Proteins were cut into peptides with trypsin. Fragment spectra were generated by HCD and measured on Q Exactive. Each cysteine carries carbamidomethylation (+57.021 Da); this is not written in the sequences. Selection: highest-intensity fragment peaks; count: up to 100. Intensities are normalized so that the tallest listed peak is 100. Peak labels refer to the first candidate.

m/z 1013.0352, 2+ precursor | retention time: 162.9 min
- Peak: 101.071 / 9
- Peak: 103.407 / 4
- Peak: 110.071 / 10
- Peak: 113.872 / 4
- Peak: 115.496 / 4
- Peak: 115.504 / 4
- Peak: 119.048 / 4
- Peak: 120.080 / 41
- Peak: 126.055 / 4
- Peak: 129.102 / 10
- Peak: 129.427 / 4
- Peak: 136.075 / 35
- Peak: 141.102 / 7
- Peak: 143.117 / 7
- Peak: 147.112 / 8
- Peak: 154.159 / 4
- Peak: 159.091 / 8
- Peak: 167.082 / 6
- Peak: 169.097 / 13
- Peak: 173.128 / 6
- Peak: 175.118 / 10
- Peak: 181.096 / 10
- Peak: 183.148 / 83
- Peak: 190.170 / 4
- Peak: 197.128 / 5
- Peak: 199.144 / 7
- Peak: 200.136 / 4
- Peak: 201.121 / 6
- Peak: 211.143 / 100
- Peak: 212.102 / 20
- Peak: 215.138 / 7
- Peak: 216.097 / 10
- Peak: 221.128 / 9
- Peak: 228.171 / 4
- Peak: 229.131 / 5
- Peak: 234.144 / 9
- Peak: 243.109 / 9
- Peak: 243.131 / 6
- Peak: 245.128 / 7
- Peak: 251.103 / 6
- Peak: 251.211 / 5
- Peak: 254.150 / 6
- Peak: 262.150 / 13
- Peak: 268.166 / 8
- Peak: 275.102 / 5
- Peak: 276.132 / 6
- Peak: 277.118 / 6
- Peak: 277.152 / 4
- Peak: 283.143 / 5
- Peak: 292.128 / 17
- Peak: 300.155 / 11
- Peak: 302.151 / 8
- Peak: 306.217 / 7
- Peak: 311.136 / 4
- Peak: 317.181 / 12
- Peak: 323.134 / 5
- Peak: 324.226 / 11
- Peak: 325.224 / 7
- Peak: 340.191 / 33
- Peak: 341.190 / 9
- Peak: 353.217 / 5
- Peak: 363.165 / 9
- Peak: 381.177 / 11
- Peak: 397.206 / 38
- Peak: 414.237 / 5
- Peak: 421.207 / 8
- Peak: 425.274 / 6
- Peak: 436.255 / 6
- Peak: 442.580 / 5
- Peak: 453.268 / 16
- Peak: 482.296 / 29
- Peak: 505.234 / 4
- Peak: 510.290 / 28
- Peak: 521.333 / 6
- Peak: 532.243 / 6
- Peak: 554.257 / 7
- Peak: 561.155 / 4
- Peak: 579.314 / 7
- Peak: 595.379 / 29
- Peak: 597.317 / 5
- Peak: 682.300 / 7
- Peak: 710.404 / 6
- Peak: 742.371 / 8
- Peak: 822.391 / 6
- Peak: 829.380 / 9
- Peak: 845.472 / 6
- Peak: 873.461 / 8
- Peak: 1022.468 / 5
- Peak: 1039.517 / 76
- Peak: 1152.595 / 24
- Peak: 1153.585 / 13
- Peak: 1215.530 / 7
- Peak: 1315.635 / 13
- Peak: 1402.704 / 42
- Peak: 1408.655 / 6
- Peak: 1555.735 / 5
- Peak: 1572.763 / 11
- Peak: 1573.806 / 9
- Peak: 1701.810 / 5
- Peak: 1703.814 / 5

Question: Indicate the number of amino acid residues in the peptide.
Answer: Residues: 17.

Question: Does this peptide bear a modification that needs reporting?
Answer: Negative.

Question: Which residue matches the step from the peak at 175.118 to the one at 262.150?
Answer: With a residue mass of 87.032, serine (S) matches the gap of 87.032.

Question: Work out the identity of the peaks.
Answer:
mz,ion
101.071,Q immonium
120.080,F immonium
136.075,Y immonium
173.128,internal-IS-CO
175.118,y1
183.148,a2
201.121,internal-IS
211.143,b2
215.138,internal-LE-CO
243.131,internal-LE
251.103,internal-SY
262.150,y2
276.132,internal-FQ
277.152,internal-YL
292.128,internal-QY
300.155,internal-LEG
306.217,b3-H2O
324.226,b3
397.206,internal-PLEG
421.207,internal-GISY
425.274,a4
453.268,b4
482.296,a5
510.290,b5
554.257,y4
597.317,internal-PLEGIS
710.404,b7
829.380,y6
845.472,a8
873.461,b8
1039.517,y8
1152.595,y9
1402.704,y11

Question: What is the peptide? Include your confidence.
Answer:
1) LPLEGISYLPLFQYESR (confidence 99%)

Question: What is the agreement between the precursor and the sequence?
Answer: Compared with the calculated m/z (1013.0382), the error amounts to -3.0 ppm.

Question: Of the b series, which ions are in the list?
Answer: b2, b3, b4, b5, b7 and b8.

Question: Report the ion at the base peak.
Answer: The m/z 211.143 peak is b2, meaning the first 2 residues (LP), charge 1+.